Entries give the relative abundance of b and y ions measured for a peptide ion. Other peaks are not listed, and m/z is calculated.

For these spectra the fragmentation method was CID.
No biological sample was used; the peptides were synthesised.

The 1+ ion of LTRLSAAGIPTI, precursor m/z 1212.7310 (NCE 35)
371.24 <8> <b3>
443.29 <3> <y4>
484.32 <2> <b4>
571.34 <16> <y6>
571.36 <16> <b5>
642.38 <14> <y7>
642.39 <14> <b6>
713.43 <18> <b7>
770.45 <99> <b8>
883.54 <167> <b9>
980.59 <11> <b10>
998.60 <74> <y10>
1081.64 <130> <b11>
1099.65 <1000> <y11>

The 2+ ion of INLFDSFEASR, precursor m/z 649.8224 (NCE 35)
175.12 <1> <y1>
228.13 <366> <b2>
262.15 <81> <y2>
305.15 <1> <y5²⁺>
333.19 <124> <y3>
341.22 <323> <b3>
348.67 <2> <y6²⁺>
462.23 <193> <y4>
479.72 <5> <y8²⁺>
488.29 <125> <b4>
536.26 <102> <y9²⁺>
593.28 <116> <y10²⁺>
603.31 <141> <b5>
609.30 <195> <y5>
690.35 <40> <b6>
696.33 <372> <y6>
811.36 <970> <y7>
837.41 <54> <b7>
958.43 <1000> <y8>
966.46 <53> <b8>
1037.49 <50> <b9>
1071.51 <669> <y9>
1124.53 <19> <b10>
1185.55 <65> <y10>

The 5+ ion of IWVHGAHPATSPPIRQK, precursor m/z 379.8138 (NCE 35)
138.09 <1> <y2²⁺>
144.43 <1> <y3³⁺>
147.11 <8> <y1>
182.12 <1> <y4³⁺>
214.47 <1> <y5³⁺>
216.14 <2> <y3²⁺>
246.83 <3> <y6³⁺>
267.81 <18> <b7³⁺>
268.65 <30> <b4²⁺>
275.17 <4> <y2>
275.84 <6> <y7³⁺>
297.16 <3> <b5²⁺>
300.16 <60> <b8³⁺>
300.17 <60> <b2>
309.52 <6> <y8³⁺>
321.21 <16> <y5²⁺>
323.84 <52> <b9³⁺>
333.20 <3> <y9³⁺>
357.52 <18> <b10³⁺>
365.55 <1000> <y10³⁺>
369.73 <101> <y6²⁺>
386.53 <4> <b11³⁺>
399.24 <5> <b3>
401.21 <248> <b7²⁺>
411.24 <14> <y11³⁺>
413.25 <24> <y7²⁺>
418.88 <5> <b12³⁺>
431.27 <13> <y3>
434.91 <7> <y12³⁺>
449.74 <5> <b8²⁺>
451.24 <9> <b13³⁺>
453.92 <158> <y13³⁺>
463.77 <170> <y8²⁺>
485.26 <18> <b9²⁺>
499.61 <296> <y14³⁺>
532.63 <46> <y15³⁺>
535.78 <12> <b10²⁺>
536.30 <12> <b4>
540.96 <8> <b15³⁺>
544.36 <7> <y4>
547.82 <56> <y10²⁺>
579.30 <33> <b11²⁺>
583.65 <3> <b16³⁺>
593.32 <8> <b5>
594.66 <3> <y16³⁺>
616.35 <6> <y11²⁺>
641.41 <14> <y5>
651.87 <2> <y12²⁺>
664.36 <8> <b6>
680.38 <5> <y13²⁺>
738.46 <12> <y6>
798.44 <2> <y15²⁺>
801.42 <2> <b7>
825.49 <1> <y7>
926.54 <3> <y8>